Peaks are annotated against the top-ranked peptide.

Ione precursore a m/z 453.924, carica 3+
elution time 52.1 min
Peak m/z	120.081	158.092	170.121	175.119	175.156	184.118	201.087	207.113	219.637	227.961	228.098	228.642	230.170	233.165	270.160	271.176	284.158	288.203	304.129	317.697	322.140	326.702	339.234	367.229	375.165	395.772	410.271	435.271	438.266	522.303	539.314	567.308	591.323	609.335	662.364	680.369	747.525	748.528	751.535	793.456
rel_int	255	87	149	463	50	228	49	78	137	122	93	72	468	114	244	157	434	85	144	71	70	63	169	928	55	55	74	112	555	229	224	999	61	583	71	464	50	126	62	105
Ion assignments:
Imm-F: 120.081
y1-NH3: 158.092
y1: 175.119
b1++: 184.118
int. AE: 201.087
b2++: 219.637
cleaved tag: 230.170
y2-NH3: 271.176
b3++: 284.158
y2: 288.203
int. SSF-H2O: 304.129
int. SSF: 322.140
a1: 339.234
b1: 367.229
a2: 410.271
y3: 435.271
b2: 438.266
y4: 522.303
a3: 539.314
b3: 567.308
y5-H2O: 591.323
y5: 609.335
y6-H2O: 662.364
y6: 680.369
y7: 793.456
Plausible peptides:
1) (+229.16)-HAEIASSFIR [0.99]
Calculated monoisotopic mass: 1358.7509 Da; Matched intensity: 84%; Cleavages seen: 9 of 9; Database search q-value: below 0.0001; Source protein: GEO11443p1 (UQCR-6.4, Q500Y7); Residues: 11-20; Species: Drosophila melanogaster; Precursor neutral mass: 1358.750 Da

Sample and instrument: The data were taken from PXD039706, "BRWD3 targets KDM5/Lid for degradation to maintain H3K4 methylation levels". Sample organism: Drosophila melanogaster. The study asks how the Cul4-DDB1 substrate receptor BRWD3 controls H3K4 methylation in Drosophila. Anti-HA immunoprecipitates from embryos expressing BRWD3-HA and from Oregon-R control embryos (three biological replicates each) were TMT-labelled, pooled and analysed together to find BRWD3 interactors. The sample: material: embryos; time: 18-24 h after egg laying; extract: anti-HA immunoprecipitation; mixed conditions: BRWD3-HA IP and Oregon-R control IP, 3 replicates each. Digest: trypsin. Which instrument and fragmentation? Orbitrap Fusion and HCD.